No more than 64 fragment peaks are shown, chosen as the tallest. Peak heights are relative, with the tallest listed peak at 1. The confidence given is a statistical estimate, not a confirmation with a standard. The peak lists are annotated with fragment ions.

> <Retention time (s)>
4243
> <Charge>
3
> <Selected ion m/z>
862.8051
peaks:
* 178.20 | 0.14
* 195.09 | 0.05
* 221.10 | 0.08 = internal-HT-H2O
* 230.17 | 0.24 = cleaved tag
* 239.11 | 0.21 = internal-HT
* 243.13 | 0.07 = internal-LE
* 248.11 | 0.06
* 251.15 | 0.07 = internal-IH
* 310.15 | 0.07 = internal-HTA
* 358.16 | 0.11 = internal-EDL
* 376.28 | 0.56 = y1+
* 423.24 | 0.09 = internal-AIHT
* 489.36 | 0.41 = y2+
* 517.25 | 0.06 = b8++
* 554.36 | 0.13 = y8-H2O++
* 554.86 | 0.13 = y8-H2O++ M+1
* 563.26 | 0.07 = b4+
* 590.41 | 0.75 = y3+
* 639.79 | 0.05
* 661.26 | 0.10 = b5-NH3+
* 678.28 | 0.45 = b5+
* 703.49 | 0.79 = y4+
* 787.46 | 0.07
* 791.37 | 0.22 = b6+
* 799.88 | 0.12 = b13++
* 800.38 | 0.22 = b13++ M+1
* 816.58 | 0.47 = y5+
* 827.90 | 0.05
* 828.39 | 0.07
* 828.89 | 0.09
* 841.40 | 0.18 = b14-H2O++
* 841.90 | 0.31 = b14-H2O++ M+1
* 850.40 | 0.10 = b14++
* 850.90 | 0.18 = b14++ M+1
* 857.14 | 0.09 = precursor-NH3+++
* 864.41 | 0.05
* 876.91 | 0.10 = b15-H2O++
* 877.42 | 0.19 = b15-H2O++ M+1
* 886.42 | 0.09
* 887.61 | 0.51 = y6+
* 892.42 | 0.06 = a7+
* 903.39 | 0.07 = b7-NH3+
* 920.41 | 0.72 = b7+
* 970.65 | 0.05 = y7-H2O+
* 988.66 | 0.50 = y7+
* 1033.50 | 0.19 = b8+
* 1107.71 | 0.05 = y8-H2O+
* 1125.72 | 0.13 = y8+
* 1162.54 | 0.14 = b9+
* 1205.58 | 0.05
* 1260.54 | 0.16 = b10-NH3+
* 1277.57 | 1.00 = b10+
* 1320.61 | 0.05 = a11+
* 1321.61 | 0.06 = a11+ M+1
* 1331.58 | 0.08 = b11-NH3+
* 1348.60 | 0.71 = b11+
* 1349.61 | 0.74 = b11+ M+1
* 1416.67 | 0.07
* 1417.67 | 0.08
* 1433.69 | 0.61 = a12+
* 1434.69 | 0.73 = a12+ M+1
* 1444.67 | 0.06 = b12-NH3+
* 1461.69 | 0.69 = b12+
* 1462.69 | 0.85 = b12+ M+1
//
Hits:
#1 RYNEDLELEDAIHTAILTLK(+229.16) (99%)
Modified residues: a TMT 6/10/11-plex tag on K20
Calculated mass: 2585.3904 Da
Matched intensity: 94%
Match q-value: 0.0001
Species: Mus musculus
Precursor neutral mass: 2585.393 Da

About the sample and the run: The sample is from Mus musculus. The sample: run type: fraction series; material: liver; genotype: Hlcs floxed; time: 24 h fasted; tmt mix: eGFP-injected control and iCre-injected Hlcs liver knockout; fraction: 2. The enzyme used for digestion was trypsin. Note that the data were acquired on Orbitrap Fusion Lumos with HCD fragmentation.